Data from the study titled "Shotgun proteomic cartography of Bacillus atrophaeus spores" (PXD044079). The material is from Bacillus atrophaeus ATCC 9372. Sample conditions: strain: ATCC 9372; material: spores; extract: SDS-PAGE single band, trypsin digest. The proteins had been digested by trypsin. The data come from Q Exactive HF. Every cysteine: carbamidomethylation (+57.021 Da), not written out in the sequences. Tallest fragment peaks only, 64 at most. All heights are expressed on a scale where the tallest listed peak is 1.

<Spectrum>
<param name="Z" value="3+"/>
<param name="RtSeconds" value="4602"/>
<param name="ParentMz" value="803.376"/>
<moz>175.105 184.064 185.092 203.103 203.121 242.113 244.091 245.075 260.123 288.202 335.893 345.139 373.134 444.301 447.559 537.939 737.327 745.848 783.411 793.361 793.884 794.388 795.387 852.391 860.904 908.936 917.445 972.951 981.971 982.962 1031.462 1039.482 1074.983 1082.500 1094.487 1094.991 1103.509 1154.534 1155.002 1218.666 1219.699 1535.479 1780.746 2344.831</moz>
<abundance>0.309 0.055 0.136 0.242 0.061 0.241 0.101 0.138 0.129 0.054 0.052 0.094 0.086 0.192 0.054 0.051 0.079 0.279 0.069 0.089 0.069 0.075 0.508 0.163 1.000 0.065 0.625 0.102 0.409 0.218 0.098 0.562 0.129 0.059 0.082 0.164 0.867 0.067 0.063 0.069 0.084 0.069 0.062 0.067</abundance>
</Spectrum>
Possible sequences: {"TTGADEIMVNSETFEHSDRLR": 0.99}
Modifications: none | Chemical formula: C99H158N30O38S | Cleavages seen: 11 of 20 | From protein: Alkanal monooxygenase (BATR1942_14975, A0ABN3ZI04) | Observed mass: 2407.106 Da
Fragment assignments:
y(14)++: 860.904
y(19)++: 1103.509
y(15)++: 917.445
y(17)++: 1039.482
y(13)++: 795.387
y(16)++: 981.971
a(2): 175.105
y(12)++: 745.848
b(2): 203.103
b(3)-H2O: 242.113
y(3): 444.301
y(19)-NH3++: 1094.991
y(14)-NH3++: 852.391
int(DE): 245.075
b(2)-H2O: 185.092
b(3): 260.123
y(18)++: 1074.983
y(16)-H2O++: 972.951
int(GAD): 244.091
int(TGAD): 345.139
int(GADE): 373.134
y(19)-H2O++: 1094.487
y(12)-NH3++: 737.327
y(6): 783.411
y(15)-NH3++: 908.936
y(2): 288.202